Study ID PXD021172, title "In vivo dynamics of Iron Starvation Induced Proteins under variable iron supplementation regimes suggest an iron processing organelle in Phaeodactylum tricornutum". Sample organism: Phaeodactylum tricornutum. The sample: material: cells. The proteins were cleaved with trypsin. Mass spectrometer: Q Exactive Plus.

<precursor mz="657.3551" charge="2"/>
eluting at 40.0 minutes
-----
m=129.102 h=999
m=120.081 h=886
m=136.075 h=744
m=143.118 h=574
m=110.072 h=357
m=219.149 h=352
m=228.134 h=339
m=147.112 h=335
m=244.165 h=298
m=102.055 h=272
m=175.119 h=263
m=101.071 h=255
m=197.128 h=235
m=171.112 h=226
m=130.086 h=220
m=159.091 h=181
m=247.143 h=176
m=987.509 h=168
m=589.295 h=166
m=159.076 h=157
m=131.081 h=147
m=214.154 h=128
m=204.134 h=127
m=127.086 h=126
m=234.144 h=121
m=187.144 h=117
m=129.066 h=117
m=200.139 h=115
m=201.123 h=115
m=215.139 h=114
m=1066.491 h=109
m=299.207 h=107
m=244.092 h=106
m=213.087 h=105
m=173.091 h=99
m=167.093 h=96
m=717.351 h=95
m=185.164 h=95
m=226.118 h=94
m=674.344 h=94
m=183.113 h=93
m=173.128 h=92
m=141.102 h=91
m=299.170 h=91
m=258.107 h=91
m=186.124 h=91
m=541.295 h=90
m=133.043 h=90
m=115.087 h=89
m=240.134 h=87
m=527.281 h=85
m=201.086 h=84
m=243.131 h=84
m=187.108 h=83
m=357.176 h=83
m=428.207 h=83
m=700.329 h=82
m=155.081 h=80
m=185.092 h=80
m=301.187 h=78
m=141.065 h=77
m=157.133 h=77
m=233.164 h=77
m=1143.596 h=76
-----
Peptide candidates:
  AVGVAEIAAQAE(+57.02)K (moderate)
Fragment annotation: 101.07 is imm(Q), 102.06 is imm(E), 129.10 is y1-H2O, 130.09 is y1-NH3, 143.12 is a2, 147.11 is y1, 171.11 is b2, 200.14 is a3, 228.13 is b3, 527.28 is b6, 674.34 is y6, 987.51 is y9, 1143.60 is y11